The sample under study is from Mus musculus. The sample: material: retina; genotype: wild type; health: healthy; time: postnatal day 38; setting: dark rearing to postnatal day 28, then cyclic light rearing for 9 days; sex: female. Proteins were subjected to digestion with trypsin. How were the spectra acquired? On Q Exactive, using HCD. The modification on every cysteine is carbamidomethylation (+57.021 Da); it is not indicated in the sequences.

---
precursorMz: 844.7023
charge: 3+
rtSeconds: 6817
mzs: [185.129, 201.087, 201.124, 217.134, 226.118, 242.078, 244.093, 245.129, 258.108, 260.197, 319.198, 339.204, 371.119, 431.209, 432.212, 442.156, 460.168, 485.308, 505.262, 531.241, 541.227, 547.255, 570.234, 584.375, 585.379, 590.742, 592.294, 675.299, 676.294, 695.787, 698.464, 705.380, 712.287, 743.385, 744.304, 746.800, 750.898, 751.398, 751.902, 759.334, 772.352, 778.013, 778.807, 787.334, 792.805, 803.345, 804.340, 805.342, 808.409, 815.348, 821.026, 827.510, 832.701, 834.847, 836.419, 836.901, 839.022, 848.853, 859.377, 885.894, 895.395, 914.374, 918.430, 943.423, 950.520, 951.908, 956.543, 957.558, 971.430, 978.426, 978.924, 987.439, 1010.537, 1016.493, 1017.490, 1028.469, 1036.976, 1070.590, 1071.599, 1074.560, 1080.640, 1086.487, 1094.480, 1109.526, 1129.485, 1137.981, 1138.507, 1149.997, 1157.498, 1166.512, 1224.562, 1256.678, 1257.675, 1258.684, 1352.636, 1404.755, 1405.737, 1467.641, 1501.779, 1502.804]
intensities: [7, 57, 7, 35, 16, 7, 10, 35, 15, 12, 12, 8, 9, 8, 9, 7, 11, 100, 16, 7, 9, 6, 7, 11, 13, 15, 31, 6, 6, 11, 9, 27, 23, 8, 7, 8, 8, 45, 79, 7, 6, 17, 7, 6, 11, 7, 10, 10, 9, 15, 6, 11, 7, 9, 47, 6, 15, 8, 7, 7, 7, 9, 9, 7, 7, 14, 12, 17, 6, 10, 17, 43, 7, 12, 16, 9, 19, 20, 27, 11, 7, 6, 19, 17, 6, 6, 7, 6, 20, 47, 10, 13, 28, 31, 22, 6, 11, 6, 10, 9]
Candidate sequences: {"AEGSDVANAVLDGADCIMLSGETAK, carrying a calcium ion in place of two protons (+37.947 Da) at an undetermined site": "90%"}
Protein match: Pyruvate kinase PKM (Pkm, P52480)
Taxon: Mus musculus
Neutral mass: 2531.085 Da
Peak annotations:
b2: 201.087
y2-NH3: 201.124
internal GAD: 244.093
b3: 258.108
y3: 319.198
y4-NH3: 431.209
b5-H2O: 442.156
b5: 460.168
y5: 505.262
b6-H2O: 541.227
y6: 592.294
y7: 705.380
y23^3: 778.013
b9: 815.348
y24^3: 821.026
y8: 836.419
prec-NH3^3: 839.022
y16^2: 859.377
y17-H2O^2: 885.894
y18^2: 951.908
y19-H2O^2: 978.426
y19-NH3^2: 978.924
y19^2: 987.439
y20-NH3^2: 1028.469
y20^2: 1036.976
y21^2: 1094.480
y10: 1109.526
y22-NH3^2: 1129.485
y23-H2O^2: 1157.498
y23^2: 1166.512
y11: 1224.562
y13: 1352.636